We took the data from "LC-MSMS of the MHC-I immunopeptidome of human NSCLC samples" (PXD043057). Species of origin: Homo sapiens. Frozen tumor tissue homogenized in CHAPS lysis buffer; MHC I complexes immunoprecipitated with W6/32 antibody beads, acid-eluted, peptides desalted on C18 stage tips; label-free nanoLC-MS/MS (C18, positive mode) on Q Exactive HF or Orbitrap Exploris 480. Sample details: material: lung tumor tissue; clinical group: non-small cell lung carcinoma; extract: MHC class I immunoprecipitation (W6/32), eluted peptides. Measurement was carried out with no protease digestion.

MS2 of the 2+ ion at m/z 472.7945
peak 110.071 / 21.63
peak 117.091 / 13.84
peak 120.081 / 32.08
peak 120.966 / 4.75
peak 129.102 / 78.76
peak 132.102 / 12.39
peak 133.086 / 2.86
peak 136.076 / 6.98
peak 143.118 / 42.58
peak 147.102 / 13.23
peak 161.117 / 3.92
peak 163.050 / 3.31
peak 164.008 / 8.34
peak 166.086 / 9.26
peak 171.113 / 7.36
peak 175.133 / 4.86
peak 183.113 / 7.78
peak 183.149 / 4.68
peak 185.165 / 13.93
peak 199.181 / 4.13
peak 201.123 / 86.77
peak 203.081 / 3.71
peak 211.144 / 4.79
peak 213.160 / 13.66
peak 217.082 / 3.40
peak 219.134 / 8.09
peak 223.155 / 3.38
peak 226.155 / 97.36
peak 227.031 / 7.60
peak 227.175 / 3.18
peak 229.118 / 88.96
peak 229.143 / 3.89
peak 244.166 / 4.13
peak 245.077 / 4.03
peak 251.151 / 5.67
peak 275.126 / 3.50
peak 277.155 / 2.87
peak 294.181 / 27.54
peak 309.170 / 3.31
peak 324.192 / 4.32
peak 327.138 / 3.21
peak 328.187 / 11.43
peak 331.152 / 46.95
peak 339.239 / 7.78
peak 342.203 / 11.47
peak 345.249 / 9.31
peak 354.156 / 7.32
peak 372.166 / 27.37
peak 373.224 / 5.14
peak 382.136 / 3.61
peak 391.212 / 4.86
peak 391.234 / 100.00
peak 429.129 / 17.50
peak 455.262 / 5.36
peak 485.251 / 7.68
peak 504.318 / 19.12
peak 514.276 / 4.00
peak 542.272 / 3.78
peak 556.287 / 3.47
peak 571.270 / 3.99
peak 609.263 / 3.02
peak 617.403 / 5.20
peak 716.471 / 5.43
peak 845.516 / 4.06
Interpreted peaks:
166.086	y1+ +F
294.181	y2+ +K
391.234	y3+ +P
504.318	y4+ +L
617.403	y5+ +L
716.471	y6+ +V
845.516	y7+ +E
229.118	b2+ +VE
328.187	b3+ +V
277.155	y2-NH3+
373.224	y3-H2O+
201.123	a2+
324.192	int(EVL-H2O)
339.239	int(LPK)
342.203	int(EVL)
120.081	immonium F
Likeliest peptide: VEVLLPKF
How sure: firm
Intensity explained: 42%
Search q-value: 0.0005
From protein: Serpin B9 (SERPINB9, P50453)
Protein's organism: Homo sapiens